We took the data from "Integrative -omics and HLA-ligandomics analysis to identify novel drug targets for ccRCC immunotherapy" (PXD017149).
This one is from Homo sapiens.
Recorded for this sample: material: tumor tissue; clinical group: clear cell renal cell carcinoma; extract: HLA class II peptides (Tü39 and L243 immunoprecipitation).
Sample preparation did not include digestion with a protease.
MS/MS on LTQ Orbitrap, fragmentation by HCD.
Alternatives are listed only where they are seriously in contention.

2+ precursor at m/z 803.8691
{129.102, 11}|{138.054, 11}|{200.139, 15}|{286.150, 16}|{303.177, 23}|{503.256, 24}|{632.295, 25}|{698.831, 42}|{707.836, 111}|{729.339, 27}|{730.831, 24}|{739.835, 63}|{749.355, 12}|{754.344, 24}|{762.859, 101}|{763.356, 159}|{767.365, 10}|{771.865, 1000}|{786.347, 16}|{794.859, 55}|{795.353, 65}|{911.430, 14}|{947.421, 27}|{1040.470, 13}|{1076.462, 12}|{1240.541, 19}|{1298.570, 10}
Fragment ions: {"303.177": "y2", "503.256": "y4", "632.295": "y5", "947.421": "y7", "1076.462": "y8", "739.835": "y11++", "730.831": "b11++", "286.150": "y2-NH3", "707.836": "y11-CH4SO++", "911.430": "b7-CH4SO", "1040.470": "b8-CH4SO", "200.139": "a2", "771.865": "precursor-CH4SO++", "794.859": "precursor-H2O++", "795.353": "precursor-NH3++"}
Leading candidate: QVM[+15.9949]REWEEAERQ
Match confidence: firm
Modifications: oxidation on M3; Molecular formula: C66H103N21O24S; Share of listed intensity explained: 77%; Cleavages seen: 7 of 11; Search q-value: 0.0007; Protein: Amyloid-beta precursor protein (APP, P05067); Organism: Homo sapiens